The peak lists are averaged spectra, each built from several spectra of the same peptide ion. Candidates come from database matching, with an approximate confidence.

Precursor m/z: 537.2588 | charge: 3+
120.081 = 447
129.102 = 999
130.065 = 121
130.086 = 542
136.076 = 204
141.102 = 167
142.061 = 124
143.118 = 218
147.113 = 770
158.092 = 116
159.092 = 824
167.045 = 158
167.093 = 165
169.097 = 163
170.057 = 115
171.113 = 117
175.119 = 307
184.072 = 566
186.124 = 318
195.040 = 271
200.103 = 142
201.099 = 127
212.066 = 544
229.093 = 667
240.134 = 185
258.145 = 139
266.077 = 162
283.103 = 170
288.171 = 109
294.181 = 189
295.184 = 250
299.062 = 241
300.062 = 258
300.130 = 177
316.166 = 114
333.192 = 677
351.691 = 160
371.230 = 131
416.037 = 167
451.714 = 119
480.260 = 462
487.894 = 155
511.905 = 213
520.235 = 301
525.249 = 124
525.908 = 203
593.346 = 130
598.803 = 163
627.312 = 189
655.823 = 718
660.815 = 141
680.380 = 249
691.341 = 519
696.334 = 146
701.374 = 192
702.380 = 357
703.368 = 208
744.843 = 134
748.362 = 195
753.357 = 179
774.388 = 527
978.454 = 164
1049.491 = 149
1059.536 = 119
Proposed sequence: NNAGGHANHSLFWKG [90%]
Bond coverage: 6 of 14
Protein: Superoxide dismutase [Mn] (sodA, P00448)
Position in protein: 74-88
Order not fixed by the main ion series: A7-G15
Peak identities: y9 1059.536; y10²⁺ 598.803; y11²⁺ 627.312; y12²⁺ 655.823; y13²⁺ 691.341; y14²⁺ 748.362; b2 229.093; b3 300.130; y2-H2O 186.124; b2-NH3 212.066; b3-NH3 283.103; a2 201.099; immonium F 120.081; immonium W 159.092

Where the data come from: The origin of the sample is Escherichia coli. Fragmentation used: HCD.